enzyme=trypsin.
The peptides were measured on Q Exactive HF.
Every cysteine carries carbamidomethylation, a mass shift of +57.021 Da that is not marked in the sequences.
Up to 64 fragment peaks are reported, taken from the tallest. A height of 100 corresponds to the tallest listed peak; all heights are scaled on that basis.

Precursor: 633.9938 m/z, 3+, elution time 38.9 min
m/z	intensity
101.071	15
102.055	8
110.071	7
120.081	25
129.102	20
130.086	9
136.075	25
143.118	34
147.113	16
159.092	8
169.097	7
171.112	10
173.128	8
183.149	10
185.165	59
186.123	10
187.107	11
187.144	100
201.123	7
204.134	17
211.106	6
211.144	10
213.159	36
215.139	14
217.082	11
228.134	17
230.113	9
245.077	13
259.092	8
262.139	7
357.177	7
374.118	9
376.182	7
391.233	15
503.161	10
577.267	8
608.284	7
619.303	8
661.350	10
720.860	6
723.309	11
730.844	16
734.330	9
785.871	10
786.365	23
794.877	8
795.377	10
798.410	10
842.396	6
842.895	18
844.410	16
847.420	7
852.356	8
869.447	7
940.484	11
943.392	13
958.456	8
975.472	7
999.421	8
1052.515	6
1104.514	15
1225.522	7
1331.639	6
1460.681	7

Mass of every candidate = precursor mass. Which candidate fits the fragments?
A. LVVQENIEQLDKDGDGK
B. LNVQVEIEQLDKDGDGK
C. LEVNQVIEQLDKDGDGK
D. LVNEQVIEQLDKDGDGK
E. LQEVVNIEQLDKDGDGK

The answer is A, LVVQENIEQLDKDGDGK. The b and y ions that match come to 14 for A, 9 for B, 8 for C, 10 for D and 9 for E.

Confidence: 99%
Peak annotations:
immonium Q	101.071
immonium E	102.055
y1-H2O	129.102
y1-NH3	130.086
y1	147.113
a2	185.165
y2-H2O	186.123
y2-NH3	187.107
y2	204.134
b2	213.159
VQE internal	357.177
y4	376.182
y6	619.303
y13²⁺	730.844
y7	734.330
y14-H2O²⁺	785.871
y14-NH3²⁺	786.365
y14²⁺	794.877
y14²⁺ M+1	795.377
y15²⁺	844.410
y8	847.420
y9	975.472
y10	1104.514
y12	1331.639
y13	1460.681